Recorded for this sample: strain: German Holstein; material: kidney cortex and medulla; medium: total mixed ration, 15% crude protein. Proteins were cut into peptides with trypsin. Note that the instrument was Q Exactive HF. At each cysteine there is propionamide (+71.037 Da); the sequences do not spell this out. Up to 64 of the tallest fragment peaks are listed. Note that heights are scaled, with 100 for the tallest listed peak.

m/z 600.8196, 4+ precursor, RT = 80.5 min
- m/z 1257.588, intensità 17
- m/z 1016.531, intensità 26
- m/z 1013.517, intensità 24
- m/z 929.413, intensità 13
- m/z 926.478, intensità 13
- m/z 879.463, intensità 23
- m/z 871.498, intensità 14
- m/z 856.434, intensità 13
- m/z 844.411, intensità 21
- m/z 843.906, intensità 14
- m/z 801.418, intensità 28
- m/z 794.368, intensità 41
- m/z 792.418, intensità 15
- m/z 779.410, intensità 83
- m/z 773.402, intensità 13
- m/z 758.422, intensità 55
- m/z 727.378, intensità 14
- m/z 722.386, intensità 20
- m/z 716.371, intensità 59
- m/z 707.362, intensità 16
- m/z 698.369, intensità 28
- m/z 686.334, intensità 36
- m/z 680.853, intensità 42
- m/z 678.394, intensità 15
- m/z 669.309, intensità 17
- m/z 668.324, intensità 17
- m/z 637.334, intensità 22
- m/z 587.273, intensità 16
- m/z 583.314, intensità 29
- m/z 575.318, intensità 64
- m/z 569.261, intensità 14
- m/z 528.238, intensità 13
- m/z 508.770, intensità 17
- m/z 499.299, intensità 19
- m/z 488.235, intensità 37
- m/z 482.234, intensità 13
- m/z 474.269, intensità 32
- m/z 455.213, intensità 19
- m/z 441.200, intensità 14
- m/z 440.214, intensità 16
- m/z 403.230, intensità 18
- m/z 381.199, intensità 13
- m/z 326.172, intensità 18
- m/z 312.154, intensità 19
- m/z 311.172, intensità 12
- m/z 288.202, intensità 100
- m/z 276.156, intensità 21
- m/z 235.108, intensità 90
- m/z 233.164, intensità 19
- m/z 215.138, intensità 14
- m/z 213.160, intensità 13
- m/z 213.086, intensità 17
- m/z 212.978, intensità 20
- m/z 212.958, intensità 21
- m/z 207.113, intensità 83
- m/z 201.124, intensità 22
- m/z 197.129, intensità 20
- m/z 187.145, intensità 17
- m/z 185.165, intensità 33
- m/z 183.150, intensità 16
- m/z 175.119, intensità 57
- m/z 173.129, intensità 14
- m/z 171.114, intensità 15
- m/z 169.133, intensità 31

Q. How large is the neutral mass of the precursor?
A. Take the m/z, subtract 1.00728, multiply what remains by 4, and you get 2399.249 Da.

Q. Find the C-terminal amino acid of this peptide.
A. Arginine, R.

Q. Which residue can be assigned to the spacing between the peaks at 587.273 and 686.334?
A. The peaks are 99.061 apart, matching valine (V) with residue mass 99.068.

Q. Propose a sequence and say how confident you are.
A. ITEGDAVIGIASSGLHSNGFSLVR (secure)

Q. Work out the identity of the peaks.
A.
mz,ion
175.119,y1
187.145,a2
197.129,b2-H2O
215.138,b2
326.172,b3-H2O
508.770,y9++
569.261,b6-H2O
587.273,b6
637.334,y12++
668.324,b7-H2O
678.394,y6
680.853,y13++
686.334,b7
707.362,y14-H2O++
716.371,y14++
792.418,y16-H2O++
801.418,y16++
856.434,b9
879.463,y8
1016.531,y9

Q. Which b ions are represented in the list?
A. b2, b6, b7 and b9.